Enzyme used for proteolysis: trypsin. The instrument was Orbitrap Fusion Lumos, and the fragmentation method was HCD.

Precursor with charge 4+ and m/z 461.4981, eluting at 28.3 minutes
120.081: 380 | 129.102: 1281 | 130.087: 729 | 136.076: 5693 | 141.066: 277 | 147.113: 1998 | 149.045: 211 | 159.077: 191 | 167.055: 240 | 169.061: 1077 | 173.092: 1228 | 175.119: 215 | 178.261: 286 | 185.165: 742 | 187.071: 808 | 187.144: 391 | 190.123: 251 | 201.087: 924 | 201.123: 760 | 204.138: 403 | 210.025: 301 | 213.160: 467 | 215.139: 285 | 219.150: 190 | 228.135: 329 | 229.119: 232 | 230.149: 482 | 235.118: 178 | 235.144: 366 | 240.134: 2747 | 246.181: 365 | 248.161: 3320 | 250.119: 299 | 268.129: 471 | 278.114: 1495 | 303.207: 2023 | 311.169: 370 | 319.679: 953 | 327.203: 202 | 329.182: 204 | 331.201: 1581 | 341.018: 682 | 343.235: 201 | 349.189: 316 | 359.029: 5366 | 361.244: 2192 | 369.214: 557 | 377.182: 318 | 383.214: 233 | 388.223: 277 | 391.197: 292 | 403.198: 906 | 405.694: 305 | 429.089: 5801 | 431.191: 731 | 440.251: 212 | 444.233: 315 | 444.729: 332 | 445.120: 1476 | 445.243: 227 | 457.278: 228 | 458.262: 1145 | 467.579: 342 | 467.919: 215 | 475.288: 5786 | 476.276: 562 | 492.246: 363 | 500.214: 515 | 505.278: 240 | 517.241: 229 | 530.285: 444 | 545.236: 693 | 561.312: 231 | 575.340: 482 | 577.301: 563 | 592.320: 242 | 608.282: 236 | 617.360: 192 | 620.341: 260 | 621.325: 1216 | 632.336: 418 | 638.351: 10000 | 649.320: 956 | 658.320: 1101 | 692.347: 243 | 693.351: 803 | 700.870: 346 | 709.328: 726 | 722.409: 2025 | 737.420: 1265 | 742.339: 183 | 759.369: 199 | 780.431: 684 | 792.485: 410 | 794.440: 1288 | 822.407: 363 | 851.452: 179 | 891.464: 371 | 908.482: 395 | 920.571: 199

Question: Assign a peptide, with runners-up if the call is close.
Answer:
- LTDIHGNALQYNKEVK (99%)

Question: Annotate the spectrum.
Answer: y1-H2O (129.102), y1-NH3 (130.087), imm Y (136.076), y1 (147.113), a2 (187.144), b2 (215.139), y2 (246.181), b8-NH3^2 (403.198), y12^3 (467.579), y13^3 (505.278), y15^3 (577.301), y5 (617.360), y11^2 (632.336), y12-NH3^2 (692.347), y12^2 (700.870), y6 (780.431), b8 (822.407), y7-NH3 (891.464), y7 (908.482)
Probably co-isolated: EGVYNLTK (2+, m/z 462.25): b2 (187.071), y2 (248.161), y3 (361.244), y4 (475.288), y5 (638.351), y6 (737.420), y7 (794.440)